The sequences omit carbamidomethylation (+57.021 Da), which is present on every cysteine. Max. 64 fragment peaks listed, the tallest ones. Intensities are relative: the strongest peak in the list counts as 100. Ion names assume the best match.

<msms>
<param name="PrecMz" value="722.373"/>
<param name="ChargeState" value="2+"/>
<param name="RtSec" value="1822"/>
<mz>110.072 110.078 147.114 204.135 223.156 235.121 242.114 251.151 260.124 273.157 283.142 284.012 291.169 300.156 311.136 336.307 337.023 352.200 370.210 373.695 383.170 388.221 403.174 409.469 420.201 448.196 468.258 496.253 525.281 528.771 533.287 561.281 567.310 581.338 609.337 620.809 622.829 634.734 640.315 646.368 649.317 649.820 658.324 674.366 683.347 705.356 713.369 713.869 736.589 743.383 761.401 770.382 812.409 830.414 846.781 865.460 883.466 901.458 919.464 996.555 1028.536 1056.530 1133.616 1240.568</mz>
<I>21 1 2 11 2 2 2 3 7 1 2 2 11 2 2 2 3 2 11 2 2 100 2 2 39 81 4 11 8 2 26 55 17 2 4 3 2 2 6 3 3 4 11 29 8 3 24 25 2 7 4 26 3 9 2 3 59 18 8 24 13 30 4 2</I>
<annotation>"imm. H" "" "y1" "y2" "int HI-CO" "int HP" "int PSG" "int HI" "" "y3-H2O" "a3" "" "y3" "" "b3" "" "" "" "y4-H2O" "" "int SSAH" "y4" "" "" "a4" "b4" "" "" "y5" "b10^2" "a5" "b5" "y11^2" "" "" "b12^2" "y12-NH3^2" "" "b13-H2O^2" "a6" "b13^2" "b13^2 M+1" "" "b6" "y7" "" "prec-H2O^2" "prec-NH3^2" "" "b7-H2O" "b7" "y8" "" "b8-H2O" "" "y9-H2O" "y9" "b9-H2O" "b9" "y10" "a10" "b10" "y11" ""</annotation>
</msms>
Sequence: [Gln->pyro-Glu]-QAQHILSSAHPSGK - 0.99
Mods: cyclisation to pyroglutamate on the N-terminus; Calculated mass: 1442.7266 Da; Share of listed intensity explained: 91%; Cleavages seen: 10 of 13; Protein match: Protein transport protein Sec31B (SEC31B, Q9NQW1); Location: 179-192; Organism: Homo sapiens; Measured neutral mass: 1442.731 Da

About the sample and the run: Organism: Homo sapiens. The proteins had been digested by trypsin. Fragmentation technique: HCD.